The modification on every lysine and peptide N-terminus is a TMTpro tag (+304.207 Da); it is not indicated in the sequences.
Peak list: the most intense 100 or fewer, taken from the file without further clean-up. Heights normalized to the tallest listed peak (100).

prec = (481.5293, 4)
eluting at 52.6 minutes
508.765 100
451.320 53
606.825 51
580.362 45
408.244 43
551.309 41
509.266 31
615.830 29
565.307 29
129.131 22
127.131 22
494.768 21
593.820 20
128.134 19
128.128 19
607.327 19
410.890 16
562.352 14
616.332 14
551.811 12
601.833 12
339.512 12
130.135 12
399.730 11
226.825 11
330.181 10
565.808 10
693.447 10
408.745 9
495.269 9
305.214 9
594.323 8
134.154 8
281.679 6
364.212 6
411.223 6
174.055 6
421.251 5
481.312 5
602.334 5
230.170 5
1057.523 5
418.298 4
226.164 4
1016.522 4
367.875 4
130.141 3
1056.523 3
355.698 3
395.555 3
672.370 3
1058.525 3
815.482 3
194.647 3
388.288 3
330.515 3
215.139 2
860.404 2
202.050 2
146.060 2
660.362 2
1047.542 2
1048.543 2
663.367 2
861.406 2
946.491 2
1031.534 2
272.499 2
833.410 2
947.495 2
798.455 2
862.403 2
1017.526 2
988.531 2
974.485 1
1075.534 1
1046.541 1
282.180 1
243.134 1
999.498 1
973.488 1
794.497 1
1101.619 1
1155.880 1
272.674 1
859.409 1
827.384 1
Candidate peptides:
1) RHEAW[Dioxidation]ITLEK: 0.90
Monoisotopic mass: 1922.0871 Da | Error: +0.5 ppm | Backbone bonds with an ion: 8 of 9 | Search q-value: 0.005 | Measured neutral mass: 1922.088 Da
Peak annotations: 127.131 -> reporter; 128.128 -> reporter; 128.134 -> reporter; 129.131 -> reporter; 130.135 -> reporter; 130.141 -> reporter; 134.154 -> reporter; 215.139 -> internal IT; 226.164 -> y1++; 243.134 -> internal LE; 281.679 -> y2-H2O++; 282.180 -> y2-H2O++ iso1; 305.214 -> intact tag; 339.512 -> b5+++; 355.698 -> b3-NH3++; 364.212 -> b3++; 399.730 -> b4++; 410.890 -> b7+++; 411.223 -> b7+++ iso1; 451.320 -> y1+; 508.765 -> b5++; 509.266 -> b5++ iso1; 562.352 -> y2-H2O+; 565.307 -> b6++; 565.808 -> b6++ iso1; 580.362 -> y2+; 606.825 -> b7-H2O++; 607.327 -> b7-H2O++ iso1; 615.830 -> b7++; 616.332 -> b7++ iso1; 663.367 -> y8++; 672.370 -> b8++; 693.447 -> y3+; 794.497 -> y4+; 798.455 -> b4+; 988.531 -> a5+; 999.498 -> b5-NH3+; 1016.522 -> b5+; 1017.526 -> b5+ iso1

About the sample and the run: The protein sample was treated with trypsin for digestion. Mass spectrometer: Orbitrap Fusion Lumos.